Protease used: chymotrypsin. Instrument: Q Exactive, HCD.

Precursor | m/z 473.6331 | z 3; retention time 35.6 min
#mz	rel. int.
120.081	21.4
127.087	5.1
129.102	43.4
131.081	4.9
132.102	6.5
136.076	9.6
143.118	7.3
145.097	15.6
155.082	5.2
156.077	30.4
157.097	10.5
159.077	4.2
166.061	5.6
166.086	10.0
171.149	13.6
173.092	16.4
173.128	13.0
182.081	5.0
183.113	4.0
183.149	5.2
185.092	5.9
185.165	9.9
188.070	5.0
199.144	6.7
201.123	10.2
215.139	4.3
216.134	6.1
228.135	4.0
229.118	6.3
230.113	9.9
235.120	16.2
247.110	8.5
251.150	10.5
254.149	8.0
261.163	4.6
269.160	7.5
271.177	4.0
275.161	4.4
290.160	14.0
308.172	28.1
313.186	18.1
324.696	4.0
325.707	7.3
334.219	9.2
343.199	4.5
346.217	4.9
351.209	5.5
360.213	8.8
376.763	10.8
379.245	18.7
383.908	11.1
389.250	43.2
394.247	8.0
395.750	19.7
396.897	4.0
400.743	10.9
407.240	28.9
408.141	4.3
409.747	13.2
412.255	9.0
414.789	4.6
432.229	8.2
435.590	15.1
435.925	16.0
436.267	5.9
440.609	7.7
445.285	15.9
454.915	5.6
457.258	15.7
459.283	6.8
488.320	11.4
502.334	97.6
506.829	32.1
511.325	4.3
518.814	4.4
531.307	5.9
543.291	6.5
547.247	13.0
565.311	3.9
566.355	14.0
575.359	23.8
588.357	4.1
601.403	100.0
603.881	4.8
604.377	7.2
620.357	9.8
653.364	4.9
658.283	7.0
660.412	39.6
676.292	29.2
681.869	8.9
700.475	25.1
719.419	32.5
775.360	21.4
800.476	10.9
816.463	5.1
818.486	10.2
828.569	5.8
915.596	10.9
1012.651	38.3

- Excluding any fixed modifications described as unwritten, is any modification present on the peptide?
  Nope.

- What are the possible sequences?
  1) VGIHPSKVVITRL (confidence 99%)

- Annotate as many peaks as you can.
  a2 129.102
y1 132.102
b2 157.097
VV-28 internal 171.149
PS internal 185.092
VV internal 199.144
IT internal 215.139
SK internal 216.134
HP internal 235.120
IH internal 251.150
y2-17 271.177
GIH internal 308.172
PSK internal 313.186
b7-18^2 351.209
b7^2 360.213
a4 379.245
y10^3 383.908
y3 389.250
b8-18^2 400.743
b4 407.240
b8^2 409.747
PSKV internal 412.255
y7^2 414.789
y12^3 440.609
b9^2 459.283
y4 502.334
y9^2 506.829
PSKVV internal 511.325
y10^2 575.359
y5 601.403
y12^2 660.412
y6 700.475
b7 719.419
b8-18 800.476
b8 818.486
y7 828.569
y8 915.596
y9 1012.651